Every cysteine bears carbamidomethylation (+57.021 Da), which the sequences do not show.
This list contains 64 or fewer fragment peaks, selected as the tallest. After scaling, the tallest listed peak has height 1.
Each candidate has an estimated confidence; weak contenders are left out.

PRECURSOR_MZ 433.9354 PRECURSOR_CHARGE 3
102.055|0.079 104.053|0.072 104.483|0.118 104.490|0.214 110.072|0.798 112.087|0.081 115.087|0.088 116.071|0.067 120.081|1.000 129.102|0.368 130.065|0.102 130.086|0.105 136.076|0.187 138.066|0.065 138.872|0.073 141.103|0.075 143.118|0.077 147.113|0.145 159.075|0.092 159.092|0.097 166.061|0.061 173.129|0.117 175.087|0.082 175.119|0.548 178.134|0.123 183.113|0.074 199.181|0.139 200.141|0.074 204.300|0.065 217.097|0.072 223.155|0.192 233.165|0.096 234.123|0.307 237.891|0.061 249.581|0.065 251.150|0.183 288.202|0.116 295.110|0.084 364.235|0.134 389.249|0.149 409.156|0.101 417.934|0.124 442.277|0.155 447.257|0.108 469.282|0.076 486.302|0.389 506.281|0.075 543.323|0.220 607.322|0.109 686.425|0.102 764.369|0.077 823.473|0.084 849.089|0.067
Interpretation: LLHIHTVPTLR - highly likely, 95%
Molecular formula: C60H102N18O14
Monoisotopic mass: 1298.7823 Da
Intensity explained: 31%
Bond coverage: 7 of 10
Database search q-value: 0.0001
Taxon: Bordetella bronchiseptica
Residues the ladder does not order: L1-H3, T6-V7
Peak labels: 110.072 -> imm H; 112.087 -> imm R-NH3; 175.119 -> y1; 199.181 -> a2; 288.202 -> y2; 364.235 -> b3; 389.249 -> y3; 469.282 -> y4-NH3; 486.302 -> y4; 686.425 -> y6; 823.473 -> y7

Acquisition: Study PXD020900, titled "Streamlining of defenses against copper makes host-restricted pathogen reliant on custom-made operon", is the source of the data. The specimen is from Bordetella bronchiseptica. Sample details: material: cells; medium: Stainer-Scholte medium. Digested with trypsin. The measurements were made on Q Exactive.